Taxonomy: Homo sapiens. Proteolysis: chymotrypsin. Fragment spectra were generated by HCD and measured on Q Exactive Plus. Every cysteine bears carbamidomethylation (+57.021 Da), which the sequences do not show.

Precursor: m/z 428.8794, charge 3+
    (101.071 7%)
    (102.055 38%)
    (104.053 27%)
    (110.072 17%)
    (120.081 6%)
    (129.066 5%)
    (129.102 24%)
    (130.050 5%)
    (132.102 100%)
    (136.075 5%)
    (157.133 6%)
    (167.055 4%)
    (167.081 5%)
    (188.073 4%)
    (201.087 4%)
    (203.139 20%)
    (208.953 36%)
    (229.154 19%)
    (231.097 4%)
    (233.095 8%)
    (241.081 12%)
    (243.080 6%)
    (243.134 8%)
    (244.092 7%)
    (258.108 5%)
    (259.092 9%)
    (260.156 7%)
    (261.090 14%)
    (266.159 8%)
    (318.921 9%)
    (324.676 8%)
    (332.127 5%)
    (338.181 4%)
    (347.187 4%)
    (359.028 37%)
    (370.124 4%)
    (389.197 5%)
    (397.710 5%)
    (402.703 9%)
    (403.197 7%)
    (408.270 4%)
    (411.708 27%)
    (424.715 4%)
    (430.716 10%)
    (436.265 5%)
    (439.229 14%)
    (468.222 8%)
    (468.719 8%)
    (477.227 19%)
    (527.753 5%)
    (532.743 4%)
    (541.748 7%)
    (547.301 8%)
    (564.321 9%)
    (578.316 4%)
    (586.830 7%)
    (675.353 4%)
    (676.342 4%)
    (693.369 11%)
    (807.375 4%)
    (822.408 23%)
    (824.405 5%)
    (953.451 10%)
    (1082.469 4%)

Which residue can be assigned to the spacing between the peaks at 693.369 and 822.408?
Here the gap is 129.039, a match for glutamate (E) with its residue mass of 129.043.

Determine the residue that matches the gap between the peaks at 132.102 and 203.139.
Measured gap 71.037 versus residue mass 71.037: a match to alanine (A).

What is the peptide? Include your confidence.
HKGIQEEMEAL
Certainty: 0.99
Other possibilities: none close

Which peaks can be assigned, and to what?
132.102 (y1), 203.139 (y2), 266.159 (b2), 436.265 (b4), 564.321 (b5), 693.369 (b6), 347.187 (b6 2+), 822.408 (b7), 411.708 (b7 2+), 953.451 (b8), 477.227 (b8 2+), 541.748 (b9 2+), 547.301 (b5-NH3), 675.353 (b6-H2O), 676.342 (b6-NH3), 338.181 (b6-H2O 2+), 402.703 (b7-H2O 2+), 403.197 (b7-NH3 2+), 468.222 (b8-H2O 2+), 468.719 (b8-NH3 2+), 532.743 (b9-H2O 2+), 408.270 (a4), 201.087 (internal EA), 231.097 (internal EE-CO), 233.095 (internal EM-CO), 241.081 (internal EE-H2O), 243.080 (internal EM-H2O), 258.108 (internal QE), 259.092 (internal EE), 261.090 (internal EM), 332.127 (internal MEA), 101.071 (imm. Q), 102.055 (imm. E), 104.053 (imm. M), 110.072 (imm. H)

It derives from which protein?
Dihydropyrimidinase-related protein 2 (DPYSL2, Q16555), residues 145 to 155.